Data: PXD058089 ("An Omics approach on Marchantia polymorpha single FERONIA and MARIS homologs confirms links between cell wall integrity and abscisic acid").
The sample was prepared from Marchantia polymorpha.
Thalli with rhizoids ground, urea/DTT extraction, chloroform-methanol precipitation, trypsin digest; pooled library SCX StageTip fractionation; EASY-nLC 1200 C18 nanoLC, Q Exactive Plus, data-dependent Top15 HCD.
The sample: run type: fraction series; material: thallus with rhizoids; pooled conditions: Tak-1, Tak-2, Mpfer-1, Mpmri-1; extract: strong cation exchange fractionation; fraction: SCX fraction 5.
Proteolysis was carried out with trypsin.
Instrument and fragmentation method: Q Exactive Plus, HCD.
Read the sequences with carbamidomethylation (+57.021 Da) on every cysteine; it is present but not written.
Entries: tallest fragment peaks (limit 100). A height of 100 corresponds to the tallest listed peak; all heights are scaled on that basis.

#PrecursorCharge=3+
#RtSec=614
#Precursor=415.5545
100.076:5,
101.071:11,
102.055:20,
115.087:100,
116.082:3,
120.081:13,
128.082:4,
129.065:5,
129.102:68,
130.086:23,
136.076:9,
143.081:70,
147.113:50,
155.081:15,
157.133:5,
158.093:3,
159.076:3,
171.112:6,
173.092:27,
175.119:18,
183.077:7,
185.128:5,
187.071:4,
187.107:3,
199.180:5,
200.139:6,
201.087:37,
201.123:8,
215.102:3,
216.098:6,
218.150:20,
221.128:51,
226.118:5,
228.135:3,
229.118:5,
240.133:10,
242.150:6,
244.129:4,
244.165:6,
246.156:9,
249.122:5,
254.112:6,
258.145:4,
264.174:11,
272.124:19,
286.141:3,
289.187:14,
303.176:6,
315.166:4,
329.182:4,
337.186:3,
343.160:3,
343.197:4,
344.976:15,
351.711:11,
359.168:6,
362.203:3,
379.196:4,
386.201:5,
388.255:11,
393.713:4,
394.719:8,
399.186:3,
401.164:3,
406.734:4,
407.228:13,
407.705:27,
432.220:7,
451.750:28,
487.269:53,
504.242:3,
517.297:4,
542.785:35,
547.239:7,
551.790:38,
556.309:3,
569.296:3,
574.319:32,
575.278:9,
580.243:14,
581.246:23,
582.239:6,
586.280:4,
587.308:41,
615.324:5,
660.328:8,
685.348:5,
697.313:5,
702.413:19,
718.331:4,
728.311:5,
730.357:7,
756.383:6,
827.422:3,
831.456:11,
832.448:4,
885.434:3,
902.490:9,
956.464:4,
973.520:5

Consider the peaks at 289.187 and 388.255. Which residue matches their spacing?
For a gap of 99.068, the match is valine (V), with residue mass 99.068.

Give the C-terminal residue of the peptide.
Lysine (K)

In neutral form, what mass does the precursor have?
It comes to 1243.642 Da, via (m/z − 1.00728) × 3.

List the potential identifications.
AAEAAEKGEVAAK
Probability correct: 0.99

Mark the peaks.
  102.055 imm E
  115.087 a2
  129.102 y1-H2O
  130.086 y1-NH3
  143.081 b2
  147.113 y1
  159.076 internal GE-CO
  171.112 internal VA
  173.092 internal AE-CO
  183.077 internal AE-H2O
  187.071 internal GE
  200.139 y2-H2O
  201.087 internal AE
  201.123 y2-NH3
  218.150 y2
  229.118 internal EV
  240.133 internal EK-H2O
  242.150 internal VAA
  244.129 a3
  254.112 b3-H2O
  258.145 internal EK
  272.124 b3
  286.141 internal GEV
  289.187 y3
  315.166 a4
  329.182 internal AEK
  343.160 b4
  343.197 y7-NH3^2
  351.711 y7^2
  386.201 internal AEKG
  388.255 y4
  401.164 internal EAAE
  407.228 y8-H2O^2
  451.750 y9^2
  487.269 y10^2
  517.297 y5
  542.785 y11-H2O^2
  551.790 y11^2
  556.309 y6-H2O
  574.319 y6
  587.308 y12^2
  702.413 y7
  831.456 y8
  902.490 y9
  956.464 b10

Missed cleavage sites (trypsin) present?
1 altogether: after K7.

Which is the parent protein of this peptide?
Uncharacterized protein (Mp_3g10040, A0AAF6AZ89), residues 372 to 384; the same sequence is also encoded elsewhere (other genes: 1).

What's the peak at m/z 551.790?
The peak at m/z 551.790 belongs to y11^2, i.e. the last 11 residues (EAAEKGEVAAK), charge 2+.